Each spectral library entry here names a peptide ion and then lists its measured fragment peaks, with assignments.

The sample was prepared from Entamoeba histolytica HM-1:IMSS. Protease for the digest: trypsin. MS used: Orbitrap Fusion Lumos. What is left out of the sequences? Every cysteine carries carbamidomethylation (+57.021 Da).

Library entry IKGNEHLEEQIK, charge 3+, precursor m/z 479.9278
172.072	8	int. GN
173.128	28	?
175.120	8	?
197.129	9	?
215.139	9	?
218.150	5	?
242.187	7	b2
244.213	32	?
258.109	6	int. EQ
260.197	22	y2
300.203	14	?
310.176	5	?
319.111	9	?
340.179	5	b6++
370.245	6	y3-H2O
375.102	7	?
383.714	5	?
387.152	6	int. EEQ
410.178	6	?
416.225	8	?
418.180	5	?
436.558	16	?
438.173	11	int. GNEH
442.233	11	y11+++
448.746	22	y7++
452.250	6	?
457.242	19	?
469.224	6	?
470.777	6	?
477.735	14	?
498.740	8	?
500.237	5	int. LEEQ
504.261	7	y8-H2O++
517.297	14	y4
524.739	7	?
533.251	26	?
547.230	6	?
551.257	8	?
566.268	10	?
570.288	9	y9++
581.285	5	b10-NH3++
581.783	7	b10-NH3++ isotope
589.793	13	b10++
598.799	100	y10++
646.339	30	y5
654.331	14	y11-NH3++
662.846	77	y11++
679.353	14	b6
680.305	8	?
695.346	8	?
713.359	11	?
716.427	6	?
759.427	35	y6
808.395	5	?
809.339	11	?
826.367	5	?
827.366	6	?
896.484	17	y7
937.401	24	?
1025.523	6	y8
1050.484	7	?
1065.495	18	?
1178.585	7	b10
1196.590	8	y10
Est. probability: 99%

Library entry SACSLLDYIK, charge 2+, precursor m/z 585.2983
129.066	10	?
129.102	62	y1-H2O
130.086	22	y1-NH3
131.081	68	a2
133.043	73	immonium C(cam)
136.076	100	immonium Y
147.113	50	y1
157.061	7	?
157.134	12	?
159.076	32	b2
159.091	15	?
159.113	12	?
173.128	10	?
174.055	11	?
175.119	18	?
183.149	11	?
185.165	10	?
187.108	8	?
187.144	9	?
197.128	12	?
199.181	41	?
200.103	10	?
201.123	33	?
207.113	13	?
215.139	12	?
223.108	17	?
225.099	7	?
227.175	21	?
229.118	15	?
233.165	9	?
243.134	12	?
244.213	72	?
248.070	12	?
249.159	10	?
251.103	14	?
260.197	22	y2
300.203	32	?
319.107	11	b3
356.219	8	?
362.222	10	?
392.181	11	int. LDY
423.261	16	y3
428.249	11	?
429.235	8	int. SLLD
469.172	9	?
471.764	9	?
472.238	10	?
489.266	10	?
506.268	12	?
538.287	21	y4
587.330	72	?
602.350	18	?
605.344	21	?
651.374	28	y5
701.418	12	?
718.427	22	?
757.391	8	?
764.455	24	y6
851.486	44	y7
855.479	8	?
856.462	9	?
942.516	8	?
944.482	26	?
1011.517	25	y8
Est. probability: 99%

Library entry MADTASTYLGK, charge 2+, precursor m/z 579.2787
127.087	5	?
129.102	23	y1-H2O
130.068	38	?
130.086	8	y1-NH3
136.076	19	immonium Y
147.113	19	y1
158.063	5	?
171.077	4	int. ST-H2O
173.092	4	int. TA
175.090	100	a2
175.119	14	?
186.124	5	y2-H2O
187.071	4	int. AD
187.144	4	?
189.087	6	int. ST
199.071	4	int. DT-H2O
203.085	45	b2
204.134	31	y2
216.098	4	?
217.082	9	int. DT
218.150	7	?
237.123	5	int. TY-CO
242.114	4	?
244.213	15	?
261.160	5	?
265.118	4	int. TY
270.108	10	int. ADT-H2O
288.119	9	int. ADT
300.203	8	?
317.218	23	y3
318.112	20	b3
319.198	11	?
334.140	7	int. STY-H2O
341.145	4	?
352.151	5	int. STY
355.070	5	?
357.067	9	?
362.206	4	?
415.234	3	?
419.159	4	b4
440.179	4	?
458.188	6	?
466.265	4	?
469.234	3	y9-H2O++
480.282	14	y4
512.705	8	?
525.714	7	?
534.719	7	?
547.725	4	?
556.732	6	?
561.347	4	?
581.329	12	y5
603.240	5	?
621.252	9	?
639.261	5	?
668.360	35	y6
739.398	27	y7
840.445	28	y8
848.404	5	?
937.459	8	y9-H2O
941.471	4	?
955.471	59	y9
1008.498	6	y10-H2O
1026.509	38	y10
Est. probability: 99%

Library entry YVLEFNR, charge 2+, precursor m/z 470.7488
102.055	2	immonium E
110.071	2	?
112.087	2	immonium R-NH3
119.049	2	?
120.081	25	immonium F
129.102	5	?
130.086	3	?
136.076	98	immonium Y
147.044	1	?
147.113	4	?
157.134	6	?
158.092	3	y1-NH3
175.119	12	y1
183.113	1	?
185.129	1	?
185.165	6	int. VL-CO
190.122	1	?
197.128	3	?
201.124	3	?
213.160	3	int. VL
214.119	1	?
215.139	14	int. LE-CO
219.149	9	?
225.124	1	int. LE-H2O
235.144	74	a2
243.134	9	int. LE
244.166	2	?
244.213	17	?
247.144	2	?
255.109	2	?
255.144	2	?
260.197	2	?
262.118	2	int. FN
263.139	17	b2
272.136	5	y2-NH3
272.172	3	?
286.140	1	?
288.203	1	?
289.162	2	y2
298.097	1	?
300.203	5	?
338.208	1	?
371.241	2	?
392.197	1	?
402.178	2	?
419.204	5	y3-NH3
436.230	21	y3
453.173	2	?
485.284	10	?
525.771	4	?
547.264	2	y4-H2O
565.273	24	y4
573.307	1	?
582.313	11	?
584.351	10	?
594.298	2	?
631.848	2	?
660.345	1	y5-H2O
661.331	4	y5-NH3
678.356	100	y5
697.435	8	?
759.425	3	?
777.424	16	y6
920.412	3	?
Est. probability: 99%

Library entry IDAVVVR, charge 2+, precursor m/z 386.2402
84.044	9	?
84.081	12	?
86.096	100	immonium L/I
88.039	1	immonium D
101.071	2	?
102.055	4	?
110.071	5	?
120.081	11	?
129.102	15	?
130.086	4	?
136.076	14	?
143.118	3	int. AV-CO
147.113	8	?
156.593	1	?
157.134	1	?
158.092	2	y1-NH3
171.113	4	int. AV
173.128	14	?
175.119	14	y1
183.113	4	?
183.149	4	?
201.123	9	a2
211.144	1	?
221.145	5	?
226.118	2	?
228.134	1	?
229.118	9	b2
231.098	1	?
234.145	2	?
244.129	1	?
244.166	3	?
244.213	14	?
246.127	1	?
247.108	4	?
257.161	2	y2-NH3
260.197	2	?
261.156	6	?
274.187	1	y2
286.139	2	int. DAV
286.182	8	?
300.155	5	b3
300.203	3	?
312.178	5	?
326.170	2	?
358.140	3	?
361.220	5	?
373.256	6	y3
411.246	3	?
472.324	5	y4
473.142	2	?
474.303	5	?
485.659	2	?
486.154	2	?
489.266	2	?
490.288	2	?
494.665	1	?
514.299	1	?
521.251	2	?
543.361	20	y5
571.356	13	?
602.351	3	?
603.372	2	?
658.387	26	y6
659.381	11	?
Est. probability: 99%

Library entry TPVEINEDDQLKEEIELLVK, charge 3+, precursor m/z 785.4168
169.133	43	?
171.113	55	a2
183.150	11	?
187.071	14	?
187.108	12	?
187.144	11	?
197.129	29	?
199.108	45	b2
199.181	17	?
200.139	15	?
201.124	26	?
207.113	14	?
215.139	13	?
226.119	16	?
227.103	24	?
228.135	23	?
229.119	24	?
243.134	14	?
244.093	22	?
244.214	100	?
246.182	43	y2
258.108	48	?
277.118	26	?
298.176	21	b3
300.204	58	?
319.139	11	?
326.172	22	int. PVE
327.130	17	?
359.265	15	y3
371.192	13	?
374.173	36	?
384.203	13	?
427.219	28	b4
440.216	11	?
445.244	18	?
472.350	19	y4
473.240	29	?
475.182	13	?
544.276	12	?
601.391	11	y5
672.300	11	?
673.322	12	?
701.395	17	?
702.324	25	?
715.348	14	?
722.419	67	?
728.845	16	?
740.430	22	?
742.408	11	?
750.918	24	?
751.731	12	y19+++
801.386	18	?
843.526	17	y7
862.975	50	?
865.388	21	?
907.971	45	y15++
964.510	22	y16++
965.014	29	y16++ isotope
972.556	24	y8
973.563	25	y8 isotope
1029.034	41	y17++
1078.570	31	y18++
1095.674	33	?
1100.656	20	y9
Est. probability: 99%